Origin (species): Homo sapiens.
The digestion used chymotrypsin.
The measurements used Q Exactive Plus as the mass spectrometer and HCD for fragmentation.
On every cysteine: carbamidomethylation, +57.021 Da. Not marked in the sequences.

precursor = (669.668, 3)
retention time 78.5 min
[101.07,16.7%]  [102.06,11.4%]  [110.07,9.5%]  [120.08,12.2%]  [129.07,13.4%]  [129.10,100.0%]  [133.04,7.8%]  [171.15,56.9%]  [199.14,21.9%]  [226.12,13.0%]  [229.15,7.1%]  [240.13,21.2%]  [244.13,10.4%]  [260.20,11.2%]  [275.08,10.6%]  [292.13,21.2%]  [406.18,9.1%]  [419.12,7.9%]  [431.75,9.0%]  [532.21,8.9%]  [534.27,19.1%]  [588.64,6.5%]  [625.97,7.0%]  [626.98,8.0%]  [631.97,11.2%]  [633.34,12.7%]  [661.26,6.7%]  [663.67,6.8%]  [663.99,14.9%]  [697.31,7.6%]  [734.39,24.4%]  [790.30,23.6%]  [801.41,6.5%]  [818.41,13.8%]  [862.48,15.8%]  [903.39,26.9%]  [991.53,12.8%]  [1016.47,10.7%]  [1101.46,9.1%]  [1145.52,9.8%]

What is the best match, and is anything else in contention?
GADKCEELLEKTVKNCL
Estimated confidence: 99%

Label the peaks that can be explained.
101.07 [a2], 102.06 [imm(E)], 129.07 [b2], 133.04 [imm(C(cam))], 244.13 [int(DK)], 275.08 [int(NC)], 292.13 [y2], 406.18 [y3], 419.12 [int(CEE)], 431.75 [y7^2+], 532.21 [int(CEEL)], 534.27 [y4], 588.64 [y14^3+], 626.98 [y15^3+], 633.34 [y5], 661.26 [b6], 663.67 [p-H2O^3+], 663.99 [p-NH3^3+], 734.39 [y6], 790.30 [b7], 801.41 [b14^2+], 818.41 [y13^2+], 862.48 [y7], 903.39 [b8], 991.53 [y8], 1016.47 [b9], 1145.52 [b10]